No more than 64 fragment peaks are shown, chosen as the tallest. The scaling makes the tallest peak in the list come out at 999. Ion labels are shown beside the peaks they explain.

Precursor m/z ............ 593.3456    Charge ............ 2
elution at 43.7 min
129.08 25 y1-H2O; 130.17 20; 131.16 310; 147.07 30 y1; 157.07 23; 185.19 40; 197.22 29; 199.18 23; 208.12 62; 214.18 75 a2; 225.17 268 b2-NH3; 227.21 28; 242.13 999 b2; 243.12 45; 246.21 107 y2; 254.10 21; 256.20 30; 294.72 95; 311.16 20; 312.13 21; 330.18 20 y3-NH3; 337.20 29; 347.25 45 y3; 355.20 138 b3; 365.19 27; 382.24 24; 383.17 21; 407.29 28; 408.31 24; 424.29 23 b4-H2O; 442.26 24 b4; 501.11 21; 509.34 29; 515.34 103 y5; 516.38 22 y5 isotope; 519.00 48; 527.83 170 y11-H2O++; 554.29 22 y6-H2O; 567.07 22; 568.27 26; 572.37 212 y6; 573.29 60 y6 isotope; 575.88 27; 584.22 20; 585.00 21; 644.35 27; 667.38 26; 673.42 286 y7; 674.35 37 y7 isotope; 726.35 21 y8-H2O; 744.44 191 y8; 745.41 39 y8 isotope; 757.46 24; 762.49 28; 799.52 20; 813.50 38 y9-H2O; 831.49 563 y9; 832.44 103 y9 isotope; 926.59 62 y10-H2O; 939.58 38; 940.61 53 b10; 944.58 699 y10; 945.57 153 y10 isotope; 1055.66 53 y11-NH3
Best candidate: LQLSATGPATVK
Estimated confidence: very high
Formula: C52H92N14O17
Precursor mass error: +0.1 ppm
Matched intensity: 78%
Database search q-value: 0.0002
Order not shown by the fragments: L1-Q2, P8-A9

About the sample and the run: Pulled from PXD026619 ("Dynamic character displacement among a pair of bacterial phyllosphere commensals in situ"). Organisms in this study: Rhizobium sp. Leaf68 and Sphingomonas sp. Leaf257. Proteins were cut into peptides with trypsin. The measurements used Orbitrap Fusion as the mass spectrometer and HCD for fragmentation. Fragment tolerance: 0.5 m/z.